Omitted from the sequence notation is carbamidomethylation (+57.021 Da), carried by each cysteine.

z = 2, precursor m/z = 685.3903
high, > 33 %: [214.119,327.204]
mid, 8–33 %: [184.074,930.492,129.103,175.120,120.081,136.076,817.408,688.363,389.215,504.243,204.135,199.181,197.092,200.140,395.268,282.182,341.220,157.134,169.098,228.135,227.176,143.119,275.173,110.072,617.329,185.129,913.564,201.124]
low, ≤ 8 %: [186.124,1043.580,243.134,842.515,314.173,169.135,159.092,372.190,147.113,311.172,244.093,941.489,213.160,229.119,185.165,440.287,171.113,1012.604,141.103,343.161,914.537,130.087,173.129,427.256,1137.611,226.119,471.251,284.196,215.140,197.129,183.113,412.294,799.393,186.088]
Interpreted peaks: b2 214.119, b3 327.204, y9 930.492, y1-H2O 129.103, y8 817.408, y7 688.363, y4 389.215, y5 504.243, y2 204.135, int(LL-CO) 199.181, b2-NH3 197.092, int(NL-CO) 200.140, int(NLL) 341.220, int(AL-CO) 157.134, int(NL) 228.135, int(LL) 227.176, y3 275.173, y6 617.329, int(AL) 185.129, int(LD-CO) 201.124, a2 186.124, y10 1043.580, int(LE) 243.134, int(LEA) 314.173, y4-NH3 372.190, y1 147.113, int(LD) 229.119, b4 440.287, int(LDN) 343.161, y1-NH3 130.087, int(LLEA) 427.256, int(LE-CO) 215.140, a4 412.294, y8-H2O 799.393, int(NA) 186.088
Suggested sequence: VNLLLEALDNAGK (99%)
Mods: none
Formula: C60H104N16O20
Mass error: +3.5 ppm
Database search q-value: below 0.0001
Protein match: Ergothioneine biosynthesis protein 1 (egt-1, Q7RX33)
Taxon: Neurospora crassa

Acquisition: Source species: Neurospora crassa. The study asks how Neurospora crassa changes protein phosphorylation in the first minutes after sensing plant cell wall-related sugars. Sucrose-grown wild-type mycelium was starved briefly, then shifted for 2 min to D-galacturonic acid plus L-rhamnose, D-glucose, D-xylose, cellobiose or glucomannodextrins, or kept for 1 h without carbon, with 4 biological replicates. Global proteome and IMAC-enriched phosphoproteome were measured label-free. Enzymatic digestion was performed using trypsin. Spectrometer: Q Exactive.